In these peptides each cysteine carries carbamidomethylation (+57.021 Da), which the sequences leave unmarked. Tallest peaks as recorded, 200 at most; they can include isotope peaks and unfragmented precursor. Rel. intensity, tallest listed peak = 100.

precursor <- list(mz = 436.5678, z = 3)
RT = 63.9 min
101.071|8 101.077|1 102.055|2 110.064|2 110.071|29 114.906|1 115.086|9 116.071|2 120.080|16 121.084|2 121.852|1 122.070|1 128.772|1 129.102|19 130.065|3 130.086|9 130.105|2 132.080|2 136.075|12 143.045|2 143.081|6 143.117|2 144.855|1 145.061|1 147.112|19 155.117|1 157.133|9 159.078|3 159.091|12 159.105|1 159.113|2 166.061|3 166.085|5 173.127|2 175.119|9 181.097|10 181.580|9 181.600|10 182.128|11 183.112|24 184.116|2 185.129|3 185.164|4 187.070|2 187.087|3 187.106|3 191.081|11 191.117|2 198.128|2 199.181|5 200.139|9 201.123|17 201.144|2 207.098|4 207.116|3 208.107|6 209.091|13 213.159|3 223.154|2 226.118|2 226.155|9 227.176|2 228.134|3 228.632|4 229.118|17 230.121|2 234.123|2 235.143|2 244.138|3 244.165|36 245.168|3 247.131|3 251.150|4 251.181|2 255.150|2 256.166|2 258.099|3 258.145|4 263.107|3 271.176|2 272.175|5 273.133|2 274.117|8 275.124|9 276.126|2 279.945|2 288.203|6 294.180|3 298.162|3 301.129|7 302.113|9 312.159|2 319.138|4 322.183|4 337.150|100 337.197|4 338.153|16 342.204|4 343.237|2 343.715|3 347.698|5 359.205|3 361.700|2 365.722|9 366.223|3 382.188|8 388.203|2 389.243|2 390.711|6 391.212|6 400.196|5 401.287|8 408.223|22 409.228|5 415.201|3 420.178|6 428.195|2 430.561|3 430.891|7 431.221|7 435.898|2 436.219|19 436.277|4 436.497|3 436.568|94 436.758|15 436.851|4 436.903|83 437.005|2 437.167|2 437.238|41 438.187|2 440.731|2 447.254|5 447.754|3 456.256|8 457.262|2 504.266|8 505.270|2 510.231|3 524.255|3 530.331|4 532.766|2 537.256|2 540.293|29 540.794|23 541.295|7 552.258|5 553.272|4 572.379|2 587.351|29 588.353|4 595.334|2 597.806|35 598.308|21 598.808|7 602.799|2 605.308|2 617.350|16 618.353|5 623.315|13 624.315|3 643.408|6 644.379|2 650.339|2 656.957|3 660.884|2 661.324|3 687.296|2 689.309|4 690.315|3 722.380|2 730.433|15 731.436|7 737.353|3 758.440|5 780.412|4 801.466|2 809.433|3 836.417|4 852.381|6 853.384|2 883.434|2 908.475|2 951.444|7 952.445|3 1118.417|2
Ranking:
* LDWIHHYVPK, 0.99
Calculated mass: 1306.6822 Da
Error: -0.5 ppm
Matched intensity: 42%
Cleavages seen: 8 of 9
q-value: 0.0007
Specificity: one end was not made by the enzyme
Residues the ladder does not order: H6-Y7
Peaks accounted for: y1 147.11, y2 244.17, y3 343.24, y5^2 322.18, y6 780.41, y6^2 390.71, y7^2 447.25, y8^2 540.29, y9^2 597.81, b2 229.12, b3 415.20, b8^2 532.77, y1-H2O 129.10, y1-NH3 130.09, y2-H2O 226.16, a2 201.12, precursor-H2O^3 430.56, precursor-NH3^3 430.89, precursor^3 436.57, internal HYV 400.20, internal HHY 438.19, internal HHYV 537.26, internal DWIH 552.26, immonium H 110.07, immonium Y 136.08, immonium W 159.09, y1-H2O+i 130.11, b2+i 230.12, y2+i 245.17, y6^2+i 391.21, precursor-NH3^3+i 431.22, precursor^3+i 436.90, precursor^3+2i 437.24, y7^2+i 447.75, y8^2+i 540.79, y8^2+2i 541.30, y9^2+i 598.31, y9^2+2i 598.81

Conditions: The sample was prepared from Homo sapiens. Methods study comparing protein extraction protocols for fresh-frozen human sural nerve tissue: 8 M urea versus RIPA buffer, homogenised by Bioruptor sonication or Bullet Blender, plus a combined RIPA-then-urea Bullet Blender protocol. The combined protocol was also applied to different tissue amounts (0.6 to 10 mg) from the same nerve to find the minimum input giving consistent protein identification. Experimental condition: material: sural nerve tissue, fresh frozen; extract: RIPA buffer then 8 M urea, Bullet Blender; dose: 4700 µg tissue. For digestion, trypsin was used. For these measurements the instrument was Orbitrap Eclipse and fragmentation was done by HCD.